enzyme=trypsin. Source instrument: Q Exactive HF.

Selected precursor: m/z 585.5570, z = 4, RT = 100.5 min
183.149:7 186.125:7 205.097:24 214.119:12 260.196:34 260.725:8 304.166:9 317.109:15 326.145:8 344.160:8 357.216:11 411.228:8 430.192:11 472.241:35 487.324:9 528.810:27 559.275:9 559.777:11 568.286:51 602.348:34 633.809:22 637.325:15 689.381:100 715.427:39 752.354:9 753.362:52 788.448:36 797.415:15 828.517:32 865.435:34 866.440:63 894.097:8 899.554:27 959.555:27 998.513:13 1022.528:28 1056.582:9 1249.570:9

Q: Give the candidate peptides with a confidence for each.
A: KDLDIENGIHMWVVSDNLLK
Assignment confidence: 99%

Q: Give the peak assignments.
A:
m/z 689.381: y6
m/z 568.286: b10++
m/z 788.448: y7
m/z 472.241: b4
m/z 260.196: y2
m/z 602.348: y5
m/z 633.809: b11++
m/z 317.109: internal-SDN
m/z 998.513: b9
m/z 559.777: b10-NH3++
m/z 430.192: internal-SDNL
m/z 357.216: b3
m/z 1249.570: b11-NH3
m/z 487.324: y4
m/z 1056.582: y9-NH3

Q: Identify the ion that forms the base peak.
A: The signal at m/z 689.381 is annotated y6: the last 6 residues (SDNLLK), charge 1+.

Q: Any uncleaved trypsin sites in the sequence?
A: 1 altogether: after K1.